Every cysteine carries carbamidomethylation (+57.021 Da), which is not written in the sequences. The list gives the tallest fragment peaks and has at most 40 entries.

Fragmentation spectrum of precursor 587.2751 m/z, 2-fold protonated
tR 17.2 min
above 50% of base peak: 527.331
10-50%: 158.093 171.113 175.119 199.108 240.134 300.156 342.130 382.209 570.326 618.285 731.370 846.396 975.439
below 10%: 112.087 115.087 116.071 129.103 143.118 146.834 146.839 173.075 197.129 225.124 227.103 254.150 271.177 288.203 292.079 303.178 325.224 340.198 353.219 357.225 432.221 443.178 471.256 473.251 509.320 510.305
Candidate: TPEDIGEEQR, 99%
Monoisotopic mass: 1172.5309 Da | Error: +4.0 ppm | Explained intensity: 45% | Backbone bonds with an ion: 7 of 9 | Protein match: Pleckstrin homology-like domain family B member 2 (Phldb2, Q8K1N2) | Position in protein: 570-579 | Protein's organism: Mus musculus
Fragment assignments:
m/z 175.119: y1
m/z 303.178: y2
m/z 432.221: y3
m/z 618.285: y5
m/z 731.370: y6
m/z 846.396: y7
m/z 975.439: y8
m/z 199.108: b2
m/z 443.178: b4
m/z 158.093: y1-NH3
m/z 171.113: a2
m/z 300.156: a3
m/z 227.103: internal PE
m/z 342.130: internal PED
m/z 112.087: immonium R-NH3

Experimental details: Biological source: Mus musculus. Experimental condition: strain: C57BL/6J; material: isolated lung alveolar type 2 cells; genotype: Sftpc I73T knock-in with Emc3 deletion in AT2 cells (I73T/CreERT;Emc3 flox/flox). Proteolytic enzyme: trypsin. Instrument and fragmentation method: Q Exactive HF, HCD.